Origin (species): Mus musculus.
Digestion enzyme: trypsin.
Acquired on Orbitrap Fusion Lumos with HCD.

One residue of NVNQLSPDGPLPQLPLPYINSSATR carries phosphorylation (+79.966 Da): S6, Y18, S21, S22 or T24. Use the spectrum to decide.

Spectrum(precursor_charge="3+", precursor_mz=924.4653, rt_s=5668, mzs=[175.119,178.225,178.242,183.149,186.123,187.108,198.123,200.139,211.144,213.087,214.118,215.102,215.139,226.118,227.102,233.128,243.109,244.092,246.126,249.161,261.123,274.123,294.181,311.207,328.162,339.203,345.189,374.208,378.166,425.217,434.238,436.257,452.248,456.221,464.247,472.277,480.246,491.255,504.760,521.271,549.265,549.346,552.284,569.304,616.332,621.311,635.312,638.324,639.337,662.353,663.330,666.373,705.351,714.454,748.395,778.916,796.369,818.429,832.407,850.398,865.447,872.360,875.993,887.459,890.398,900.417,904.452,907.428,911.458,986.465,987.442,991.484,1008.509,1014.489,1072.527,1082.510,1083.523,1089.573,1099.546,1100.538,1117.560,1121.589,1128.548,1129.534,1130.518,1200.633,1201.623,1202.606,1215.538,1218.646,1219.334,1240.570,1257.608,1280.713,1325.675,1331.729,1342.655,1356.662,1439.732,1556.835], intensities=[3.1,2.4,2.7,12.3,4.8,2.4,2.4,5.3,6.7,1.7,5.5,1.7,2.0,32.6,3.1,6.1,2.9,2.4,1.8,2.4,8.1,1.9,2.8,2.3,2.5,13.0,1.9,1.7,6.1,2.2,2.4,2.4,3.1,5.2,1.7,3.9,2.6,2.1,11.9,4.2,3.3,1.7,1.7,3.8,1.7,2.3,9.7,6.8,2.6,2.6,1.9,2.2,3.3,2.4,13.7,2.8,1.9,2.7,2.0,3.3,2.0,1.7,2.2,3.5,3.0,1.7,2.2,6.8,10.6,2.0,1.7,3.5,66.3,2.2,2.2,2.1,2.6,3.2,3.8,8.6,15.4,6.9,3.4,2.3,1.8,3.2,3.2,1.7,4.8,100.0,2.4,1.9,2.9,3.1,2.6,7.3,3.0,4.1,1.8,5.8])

It sits on S6: NVNQLS(ph)PDGPLPQLPLPYINSSATR. The ion evidence from y9^2 at 504.760, y9 at 1008.509 and y11 at 1218.646 matches a modified S6 and not a modification on Y18. Checked against y7 at 748.395, y9 at 1008.509 and y11 at 1218.646: S6 fits, no fit for S21. For y7 at 748.395, y9 at 1008.509 and y11 at 1218.646, S6 gives a match and placement on S22 gives none.

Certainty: confident, 99%
Identified fragments: y1 (175.119), int(PL-28) (183.149), a2 (186.123), int(PQ-28) (198.123), int(PL) (211.144), int(PD) (213.087), b2 (214.118), int(PQ) (226.118), int(PY-28) (233.128), int(NQ) (243.109), int(PY) (261.123), b3 (328.162), int(LPQ) (339.203), int(LPY) (374.208), y4 (434.238), int(PLPQ) (436.257), b4 (456.221), int(PDGPL) (480.246), y9^2 (504.760), y5 (521.271), b5-17 (552.284), b5 (569.304), y6 (635.312), b6-98 (638.324), y12^2 (666.373), y7 (748.395), y14^2 (778.916), b8-98 (850.398), b9-98 (907.428), y8 (911.458), y9-17 (991.484), y9 (1008.509), b11-98 (1117.560), y10 (1121.589), y11-18 (1200.633), y11-17 (1201.623), b11 (1215.538), y11 (1218.646), y12 (1331.729), y14 (1556.835)